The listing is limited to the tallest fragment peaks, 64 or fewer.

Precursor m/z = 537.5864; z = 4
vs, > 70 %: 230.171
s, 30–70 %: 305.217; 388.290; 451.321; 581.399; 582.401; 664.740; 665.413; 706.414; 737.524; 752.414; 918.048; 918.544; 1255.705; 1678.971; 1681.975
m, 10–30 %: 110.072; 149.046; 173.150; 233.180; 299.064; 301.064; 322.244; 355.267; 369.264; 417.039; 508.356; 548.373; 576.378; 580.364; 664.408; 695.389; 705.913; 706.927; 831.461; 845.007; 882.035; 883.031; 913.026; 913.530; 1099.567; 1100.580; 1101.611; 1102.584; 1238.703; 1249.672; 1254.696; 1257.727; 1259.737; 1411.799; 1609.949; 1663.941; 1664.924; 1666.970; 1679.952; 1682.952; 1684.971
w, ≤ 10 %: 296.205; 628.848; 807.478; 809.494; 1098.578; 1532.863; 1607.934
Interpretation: [+304.2071]-K[+304.2071]PEK[+304.2071]GDEK[+304.2071]
Assignment confidence: very strong, 99%
Could also be: none
Modified residues: a TMTpro tag on the N-terminus, a TMTpro tag on K1, a TMTpro tag on K4 and a TMTpro tag on K8
Calculated monoisotopic mass: 2146.3104 Da
Precursor mass error: +2.8 ppm
Bond coverage: 5 of 7
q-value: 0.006
From protein: UPF3 regulator of nonsense transcripts homolog B (yeast) (Upf3b, Q3ULL6)
Protein positions: 273-280
Taxon: Mus musculus
Neutral mass: 2146.316 Da
Stretches of unproven order: P2-K4
Peak annotations:
- y1, 451.32
- y2, 580.36
- y3, 695.39
- y4, 752.41
- y7++, 705.91
- b1, 737.52
- b1++, 369.26
- tag ion, 305.22
- y7++ isotope, 706.41

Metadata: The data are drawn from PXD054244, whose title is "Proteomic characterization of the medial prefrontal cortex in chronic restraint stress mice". The sample derives from Mus musculus. Experimental condition: material: medial prefrontal cortex. Proteins were proteolysed with trypsin. Tandem mass spectra were obtained on Orbitrap Fusion Lumos.